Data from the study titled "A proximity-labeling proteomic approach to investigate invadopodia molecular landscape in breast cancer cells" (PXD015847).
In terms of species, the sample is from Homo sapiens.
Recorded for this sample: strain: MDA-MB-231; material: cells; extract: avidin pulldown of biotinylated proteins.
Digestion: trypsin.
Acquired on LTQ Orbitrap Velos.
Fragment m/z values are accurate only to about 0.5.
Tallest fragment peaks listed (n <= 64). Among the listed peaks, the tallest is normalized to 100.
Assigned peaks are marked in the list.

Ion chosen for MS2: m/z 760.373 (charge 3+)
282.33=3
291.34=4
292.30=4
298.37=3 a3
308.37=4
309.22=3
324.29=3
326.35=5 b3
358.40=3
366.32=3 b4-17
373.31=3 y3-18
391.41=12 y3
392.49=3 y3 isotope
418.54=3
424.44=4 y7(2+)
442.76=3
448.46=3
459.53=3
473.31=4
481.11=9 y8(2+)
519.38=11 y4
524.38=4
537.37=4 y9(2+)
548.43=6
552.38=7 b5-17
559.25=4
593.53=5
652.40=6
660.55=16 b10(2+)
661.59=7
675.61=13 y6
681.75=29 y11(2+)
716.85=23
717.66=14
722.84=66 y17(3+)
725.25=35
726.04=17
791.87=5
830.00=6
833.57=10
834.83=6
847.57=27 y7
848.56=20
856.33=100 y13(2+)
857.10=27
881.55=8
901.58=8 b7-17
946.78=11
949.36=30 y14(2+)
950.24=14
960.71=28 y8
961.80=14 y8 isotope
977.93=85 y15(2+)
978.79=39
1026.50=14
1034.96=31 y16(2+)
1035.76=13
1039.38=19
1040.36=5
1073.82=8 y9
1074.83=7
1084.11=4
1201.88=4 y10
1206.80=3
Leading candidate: NPNGWWYC(+57.02)QILD(+57.02)GVKPFK 0.70 / something else 0.30